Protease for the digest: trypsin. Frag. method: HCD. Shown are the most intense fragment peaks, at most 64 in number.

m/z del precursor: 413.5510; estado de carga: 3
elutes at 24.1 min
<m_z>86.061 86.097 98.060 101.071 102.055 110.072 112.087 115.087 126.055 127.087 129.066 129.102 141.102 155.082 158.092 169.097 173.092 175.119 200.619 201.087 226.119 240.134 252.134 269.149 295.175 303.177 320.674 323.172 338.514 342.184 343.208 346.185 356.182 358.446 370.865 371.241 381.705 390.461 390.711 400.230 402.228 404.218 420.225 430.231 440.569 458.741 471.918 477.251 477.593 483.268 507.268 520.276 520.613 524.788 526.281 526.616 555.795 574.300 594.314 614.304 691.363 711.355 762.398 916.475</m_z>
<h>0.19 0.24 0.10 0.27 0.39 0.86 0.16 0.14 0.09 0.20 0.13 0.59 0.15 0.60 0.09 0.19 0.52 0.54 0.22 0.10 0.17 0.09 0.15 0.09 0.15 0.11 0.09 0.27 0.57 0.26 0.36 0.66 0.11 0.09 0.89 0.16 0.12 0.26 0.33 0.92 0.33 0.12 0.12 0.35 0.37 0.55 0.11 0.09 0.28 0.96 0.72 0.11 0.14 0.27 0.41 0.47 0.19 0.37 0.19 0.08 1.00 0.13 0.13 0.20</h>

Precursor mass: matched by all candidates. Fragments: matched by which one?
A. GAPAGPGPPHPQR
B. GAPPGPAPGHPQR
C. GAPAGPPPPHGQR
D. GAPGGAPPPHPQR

Answer: B

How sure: very high
Fragment matches: 101.07 a2; 110.07 immonium H; 112.09 immonium R-17; 127.09 internal-PG-28; 129.07 b2; 141.10 internal-AP-28; 155.08 internal-PG; 158.09 y1-17; 169.10 internal-AP; 175.12 y1; 200.62 y3^2; 226.12 b3; 252.13 internal-PPG; 269.15 y4^2; 295.18 a4; 303.18 y2; 323.17 b4; 338.51 y10^3; 346.19 y6^2; 370.87 y11^3; 381.71 y7^2; 400.23 y3; 420.23 internal-PPGPA; 430.23 y8^2; 458.74 y9^2; 477.25 b6; 507.27 y10^2; 555.80 y11^2; 594.31 y5; 691.36 y6; 762.40 y7; 916.48 y9